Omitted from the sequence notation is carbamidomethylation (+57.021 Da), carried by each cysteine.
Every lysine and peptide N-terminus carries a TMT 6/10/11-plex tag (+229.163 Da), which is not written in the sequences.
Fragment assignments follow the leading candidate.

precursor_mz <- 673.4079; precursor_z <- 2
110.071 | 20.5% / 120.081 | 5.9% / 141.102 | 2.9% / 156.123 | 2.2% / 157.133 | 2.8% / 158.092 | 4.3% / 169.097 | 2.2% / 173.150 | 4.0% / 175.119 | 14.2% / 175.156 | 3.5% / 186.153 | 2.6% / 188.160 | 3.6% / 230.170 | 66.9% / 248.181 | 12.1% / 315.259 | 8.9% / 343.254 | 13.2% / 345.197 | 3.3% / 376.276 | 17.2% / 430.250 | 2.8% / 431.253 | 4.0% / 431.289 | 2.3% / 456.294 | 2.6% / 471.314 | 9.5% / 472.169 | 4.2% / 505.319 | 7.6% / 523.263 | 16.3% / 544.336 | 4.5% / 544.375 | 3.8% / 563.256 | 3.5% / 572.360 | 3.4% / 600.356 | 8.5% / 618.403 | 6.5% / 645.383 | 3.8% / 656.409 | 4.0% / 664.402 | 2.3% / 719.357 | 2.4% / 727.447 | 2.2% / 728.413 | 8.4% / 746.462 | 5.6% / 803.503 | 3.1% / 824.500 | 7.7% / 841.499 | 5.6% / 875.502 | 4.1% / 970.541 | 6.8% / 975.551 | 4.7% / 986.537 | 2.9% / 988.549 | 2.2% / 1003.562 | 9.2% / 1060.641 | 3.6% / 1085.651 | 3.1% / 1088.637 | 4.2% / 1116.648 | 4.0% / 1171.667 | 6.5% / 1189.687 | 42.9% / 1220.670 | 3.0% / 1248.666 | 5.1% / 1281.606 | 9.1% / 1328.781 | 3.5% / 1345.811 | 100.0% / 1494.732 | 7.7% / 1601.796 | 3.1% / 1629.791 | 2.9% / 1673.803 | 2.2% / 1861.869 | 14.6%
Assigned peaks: no assignments
Rank 1: unassigned
Precursor neutral mass: 1344.801 Da

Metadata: Sample from Homo sapiens. Sample details: material: esophageal biopsy; multiplexed: Barrett's esophagus, paired adjacent normal and non-Barrett's control biopsies. Digestion enzyme: trypsin. The instrument used was Q Exactive HF-X. Peaks come from MaxQuant's processed lists, in which most multiply charged fragments are given as 1+.